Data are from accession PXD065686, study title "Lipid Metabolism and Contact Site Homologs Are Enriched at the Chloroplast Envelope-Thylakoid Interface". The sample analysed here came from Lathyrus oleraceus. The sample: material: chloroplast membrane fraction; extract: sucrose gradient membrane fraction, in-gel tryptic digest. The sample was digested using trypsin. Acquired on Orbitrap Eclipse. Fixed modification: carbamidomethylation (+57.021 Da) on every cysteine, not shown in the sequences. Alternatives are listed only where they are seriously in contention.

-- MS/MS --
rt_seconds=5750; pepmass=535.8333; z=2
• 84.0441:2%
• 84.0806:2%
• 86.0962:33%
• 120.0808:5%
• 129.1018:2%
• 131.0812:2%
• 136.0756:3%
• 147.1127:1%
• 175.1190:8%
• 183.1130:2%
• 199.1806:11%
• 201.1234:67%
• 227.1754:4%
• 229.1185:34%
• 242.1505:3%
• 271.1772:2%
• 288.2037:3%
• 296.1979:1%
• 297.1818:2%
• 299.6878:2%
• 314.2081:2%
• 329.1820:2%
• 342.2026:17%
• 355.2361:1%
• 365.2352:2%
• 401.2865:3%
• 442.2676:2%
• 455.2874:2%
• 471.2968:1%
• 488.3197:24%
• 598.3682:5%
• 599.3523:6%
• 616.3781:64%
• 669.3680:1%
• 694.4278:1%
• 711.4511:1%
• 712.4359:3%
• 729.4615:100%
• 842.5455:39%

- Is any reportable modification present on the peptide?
  None to report.

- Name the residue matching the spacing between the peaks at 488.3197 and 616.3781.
  Difference 128.0584, in line with glutamine (Q) (residue mass 128.0586).

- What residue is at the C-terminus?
  R (arginine).

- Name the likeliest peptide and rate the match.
  1. DLIIQSLLR 0.99

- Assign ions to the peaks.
  175.1190,y1
288.2037,y2
401.2865,y3
488.3197,y4
616.3781,y5
729.4615,y6
365.2352,y6++
842.5455,y7
229.1185,b2
342.2026,b3
455.2874,b4
271.1772,y2-NH3
471.2968,y4-NH3
598.3682,y5-H2O
599.3523,y5-NH3
299.6878,y5-H2O++
711.4511,y6-H2O
712.4359,y6-NH3
201.1234,a2
314.2081,a3
199.1806,int(LI-CO)
227.1754,int(LI)
242.1505,int(IQ)
329.1820,int(IQS)
355.2361,int(IIQ)
442.2676,int(IIQS)
84.0441,immonium Q-NH3
86.0962,immonium L/I

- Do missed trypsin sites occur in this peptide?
  Zero.

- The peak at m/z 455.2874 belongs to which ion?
  The annotation at m/z 455.2874 is b4, which stands for the first 4 residues (DLII), charge 1+.